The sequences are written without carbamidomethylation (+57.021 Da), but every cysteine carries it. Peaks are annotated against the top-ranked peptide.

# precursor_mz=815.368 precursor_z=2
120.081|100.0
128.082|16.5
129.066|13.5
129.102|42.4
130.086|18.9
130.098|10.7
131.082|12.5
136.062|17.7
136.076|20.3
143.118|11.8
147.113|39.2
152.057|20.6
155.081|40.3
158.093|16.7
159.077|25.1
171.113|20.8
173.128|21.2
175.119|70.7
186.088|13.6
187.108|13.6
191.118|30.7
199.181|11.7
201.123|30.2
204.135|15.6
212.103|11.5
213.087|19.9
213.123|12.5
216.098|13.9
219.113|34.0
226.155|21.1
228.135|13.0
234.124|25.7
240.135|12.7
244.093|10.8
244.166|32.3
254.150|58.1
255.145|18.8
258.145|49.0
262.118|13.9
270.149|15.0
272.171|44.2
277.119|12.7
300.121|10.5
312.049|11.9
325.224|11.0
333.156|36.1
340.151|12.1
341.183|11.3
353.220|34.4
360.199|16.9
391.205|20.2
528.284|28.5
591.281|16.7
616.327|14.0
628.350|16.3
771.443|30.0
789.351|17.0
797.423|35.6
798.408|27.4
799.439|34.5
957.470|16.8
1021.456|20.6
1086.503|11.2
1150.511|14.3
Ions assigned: 120.081 -> imm(F), 129.102 -> y1-H2O, 130.086 -> y1-NH3, 147.113 -> y1, 191.118 -> a2, 219.113 -> b2, 226.155 -> y2-H2O, 244.166 -> y2, 333.156 -> b3, 391.205 -> y3, 591.281 -> y5, 957.470 -> y9-CH4SO, 1021.456 -> y9, 1086.503 -> y10-CH4SO, 1150.511 -> y10
Candidate: FANFESNTQAEM(ox)PK
Probability: 99%
Competing matches: -
Molecular formula: C70H104N18O25S
Theoretical neutral mass: 1628.7141 Da
Share of listed intensity explained: 30%
Backbone bonds with an ion: 8 of 13
From protein: FMN hydroxy acid dehydrogenase domain-containing protein (CELE_F41E6.5, B1GRK5)
Residues: 187-200
Species: Caenorhabditis elegans
Precursor neutral mass: 1628.721 Da

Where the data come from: Species listed for the study: Caenorhabditis elegans and Homo sapiens. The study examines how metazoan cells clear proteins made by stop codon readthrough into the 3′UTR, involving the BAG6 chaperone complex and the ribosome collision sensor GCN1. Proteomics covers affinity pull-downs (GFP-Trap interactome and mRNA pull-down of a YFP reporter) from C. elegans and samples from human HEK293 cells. Enzyme: trypsin. Instrument used: Q Exactive HF. Fragmentation used: HCD.